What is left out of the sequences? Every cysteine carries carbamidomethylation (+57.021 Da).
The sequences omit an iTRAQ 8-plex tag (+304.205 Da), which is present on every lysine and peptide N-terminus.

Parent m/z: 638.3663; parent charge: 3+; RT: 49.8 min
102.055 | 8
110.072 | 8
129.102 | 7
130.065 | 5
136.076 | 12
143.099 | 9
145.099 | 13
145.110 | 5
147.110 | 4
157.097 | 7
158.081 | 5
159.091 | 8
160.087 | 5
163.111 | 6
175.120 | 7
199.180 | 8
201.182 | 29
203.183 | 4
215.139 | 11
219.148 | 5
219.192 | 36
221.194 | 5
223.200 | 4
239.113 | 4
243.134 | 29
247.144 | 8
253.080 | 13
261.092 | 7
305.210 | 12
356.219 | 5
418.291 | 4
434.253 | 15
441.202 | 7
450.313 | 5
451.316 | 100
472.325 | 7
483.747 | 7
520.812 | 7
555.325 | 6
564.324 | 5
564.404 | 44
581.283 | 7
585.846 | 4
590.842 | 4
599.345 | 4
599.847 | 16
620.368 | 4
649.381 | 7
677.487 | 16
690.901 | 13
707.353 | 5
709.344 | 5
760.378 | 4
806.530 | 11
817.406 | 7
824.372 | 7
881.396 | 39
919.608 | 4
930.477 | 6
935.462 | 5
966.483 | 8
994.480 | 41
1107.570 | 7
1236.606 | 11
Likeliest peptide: EM(ox)QDGILELIK
Confidence in the match: near certain, 99%
Mods: oxidation on M2 | Elemental formula: C70[13C]14H145N19[15N]2O26S | Precursor error: -1.6 ppm | Share of listed intensity explained: 53% | Neutral mass: 1912.077 Da | Stretches of unproven order: none
Identified fragments: 102.055 is E immonium, 215.139 is internal LE-CO, 243.134 is internal LE, 305.210 is tag ion, 356.219 is internal ILE, 434.253 is b1, 451.316 is y1, 564.404 is y2, 581.283 is b2, 677.487 is y3, 709.344 is b3, 760.378 is b4-CH4SO, 806.530 is y4, 824.372 is b4, 881.396 is b5, 919.608 is y5, 930.477 is b6-CH4SO, 966.483 is a6, 994.480 is b6, 1107.570 is b7, 1236.606 is b8

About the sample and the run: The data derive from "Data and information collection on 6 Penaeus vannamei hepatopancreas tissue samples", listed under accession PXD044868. The biological source of the sample is Penaeus vannamei. Sample details: material: hepatopancreas; treatment: white spot syndrome virus infection; time: 12 h post infection. Peptides were generated by digestion with trypsin. Instrument = Q Exactive HF.